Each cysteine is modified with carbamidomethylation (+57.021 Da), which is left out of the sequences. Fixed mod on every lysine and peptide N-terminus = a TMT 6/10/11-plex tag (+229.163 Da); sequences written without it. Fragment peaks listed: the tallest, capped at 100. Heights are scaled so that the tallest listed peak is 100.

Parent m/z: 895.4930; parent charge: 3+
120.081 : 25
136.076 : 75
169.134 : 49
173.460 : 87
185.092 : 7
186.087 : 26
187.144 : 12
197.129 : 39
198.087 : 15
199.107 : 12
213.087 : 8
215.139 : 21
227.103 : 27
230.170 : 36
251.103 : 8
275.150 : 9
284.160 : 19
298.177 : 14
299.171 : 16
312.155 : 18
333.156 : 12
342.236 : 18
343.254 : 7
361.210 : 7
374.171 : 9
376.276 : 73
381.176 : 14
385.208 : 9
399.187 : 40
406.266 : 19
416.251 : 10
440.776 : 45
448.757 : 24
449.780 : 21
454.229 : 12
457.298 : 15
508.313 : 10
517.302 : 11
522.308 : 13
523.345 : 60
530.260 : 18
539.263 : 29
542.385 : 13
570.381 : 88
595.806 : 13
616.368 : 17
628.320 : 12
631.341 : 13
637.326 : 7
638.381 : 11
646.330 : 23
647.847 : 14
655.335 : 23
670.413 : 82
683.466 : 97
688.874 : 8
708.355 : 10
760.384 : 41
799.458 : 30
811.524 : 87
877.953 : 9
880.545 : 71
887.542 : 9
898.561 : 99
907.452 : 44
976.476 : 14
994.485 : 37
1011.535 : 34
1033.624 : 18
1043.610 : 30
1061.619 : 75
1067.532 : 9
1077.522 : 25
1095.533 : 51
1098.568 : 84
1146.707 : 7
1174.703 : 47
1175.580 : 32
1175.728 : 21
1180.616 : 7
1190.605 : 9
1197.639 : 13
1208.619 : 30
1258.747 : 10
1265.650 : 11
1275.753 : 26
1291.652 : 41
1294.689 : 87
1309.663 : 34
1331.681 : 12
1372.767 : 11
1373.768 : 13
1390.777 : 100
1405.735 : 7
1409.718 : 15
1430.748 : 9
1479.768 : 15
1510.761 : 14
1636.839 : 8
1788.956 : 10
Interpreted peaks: imm(F) at 120.081; imm(Y) at 136.076; int(PV-CO) at 169.134; int(DP-CO) at 185.092; int(LT-CO) at 187.144; int(PV) at 197.129; int(PE-CO) at 199.107; int(DP) at 213.087; int(LT) at 215.139; int(PE) at 227.103; intact tag at 230.170; int(SY) at 251.103; int(PVS) at 284.160; int(DPV) at 312.155; b1 at 343.254; int(PEF) at 374.171; y1 at 376.276; int(DPVS) at 399.187; y5++ at 448.757; b2 at 457.298; y2 at 523.345; a3 at 542.385; b3 at 570.381; y9++ at 647.847; y3 at 670.413; b4 at 683.466; y4 at 799.458; b5 at 811.524; b6-H2O at 880.545; b6 at 898.561; y6 at 1011.535; a7 at 1033.624; b7-H2O at 1043.610; b7 at 1061.619; y7 at 1098.568; a8 at 1146.707; b8 at 1174.703; y8-NH3 at 1180.616; y8 at 1197.639; b9 at 1275.753; y9 at 1294.689; b10-H2O at 1372.767; b10-H2O M+1 at 1373.768; b10 at 1390.777; y10 at 1409.718; y11 at 1510.761; b14 at 1788.956
ID: LNLLQSYLTDPVSDPEFFK, confident, 99%
Calculated monoisotopic mass: 2683.4515 Da
Error: +2.1 ppm
Intensity explained: 63%
Bonds covered: 18 of 18
Source protein: Dynein axonemal heavy chain 12 (DNAH12, Q6ZR08)
Location: 2615-2633
Precursor neutral mass: 2683.457 Da
Probable second peptide in the scan: MVGVPAALDMMLTGR, 2+, precursor 895.97. Ions: b3 at 517.302; b4 at 616.368; y6 at 708.355; y13 at 1331.681; y14 at 1430.748

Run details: The analysed material came from Homo sapiens. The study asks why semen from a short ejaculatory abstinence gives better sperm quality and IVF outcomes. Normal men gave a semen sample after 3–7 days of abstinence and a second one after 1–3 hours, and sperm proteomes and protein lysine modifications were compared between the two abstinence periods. Recorded for this sample: material: sperm from semen; clinical group: normal. Protease: trypsin. Measured on Orbitrap Fusion (HCD).